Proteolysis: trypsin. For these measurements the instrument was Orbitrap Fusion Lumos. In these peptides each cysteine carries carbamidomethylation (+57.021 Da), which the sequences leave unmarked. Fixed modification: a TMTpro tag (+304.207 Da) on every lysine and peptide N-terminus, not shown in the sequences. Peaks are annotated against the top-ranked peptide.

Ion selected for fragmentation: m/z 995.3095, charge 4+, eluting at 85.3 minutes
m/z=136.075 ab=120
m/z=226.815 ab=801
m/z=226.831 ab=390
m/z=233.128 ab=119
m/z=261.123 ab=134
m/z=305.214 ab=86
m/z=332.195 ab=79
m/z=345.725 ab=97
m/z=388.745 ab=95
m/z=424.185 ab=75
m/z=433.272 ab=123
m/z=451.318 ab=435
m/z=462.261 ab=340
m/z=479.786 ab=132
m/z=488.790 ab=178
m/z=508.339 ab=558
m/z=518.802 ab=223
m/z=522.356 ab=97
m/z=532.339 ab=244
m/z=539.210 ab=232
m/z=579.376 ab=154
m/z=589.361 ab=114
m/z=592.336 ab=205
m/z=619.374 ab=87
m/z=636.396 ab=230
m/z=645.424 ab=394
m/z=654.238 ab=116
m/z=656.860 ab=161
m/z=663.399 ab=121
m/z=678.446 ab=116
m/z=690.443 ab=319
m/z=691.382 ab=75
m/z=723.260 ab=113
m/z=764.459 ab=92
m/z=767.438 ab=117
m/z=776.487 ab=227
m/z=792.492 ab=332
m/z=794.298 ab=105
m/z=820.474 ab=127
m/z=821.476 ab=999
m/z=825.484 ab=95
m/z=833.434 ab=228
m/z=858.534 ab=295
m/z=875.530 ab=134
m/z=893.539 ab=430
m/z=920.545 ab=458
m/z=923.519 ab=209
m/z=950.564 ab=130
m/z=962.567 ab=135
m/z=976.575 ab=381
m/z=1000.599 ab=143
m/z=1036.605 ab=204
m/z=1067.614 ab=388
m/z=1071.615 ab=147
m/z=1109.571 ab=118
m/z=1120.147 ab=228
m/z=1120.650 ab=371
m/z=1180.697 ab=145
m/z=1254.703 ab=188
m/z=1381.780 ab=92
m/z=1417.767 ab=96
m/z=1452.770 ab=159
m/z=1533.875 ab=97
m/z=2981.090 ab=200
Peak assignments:
m/z 451.32: y1
m/z 522.36: y2
m/z 690.44: y4
m/z 345.73: y4 2+
m/z 858.53: y6
m/z 1000.60: y8
m/z 1071.62: y17 2+
m/z 1120.15: y18 2+
m/z 663.40: b4
m/z 776.49: b5
m/z 923.52: b6
m/z 1036.61: b7
m/z 592.34: y10-NH3 2+
m/z 305.21: tag ion
m/z 1120.65: y18 2+ M+1
First choice: TGSLIM[Oxidation]IFEVEGAAPAAAPAKQEAAAPAPAAK
Posterior probability: 90%
Next best: none found
Modified residues: oxidation on M6
Theoretical neutral mass: 3977.2118 Da
Matched intensity: 23%
Backbone bonds with an ion: 11 of 31
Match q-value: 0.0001
Observed mass: 3977.209 Da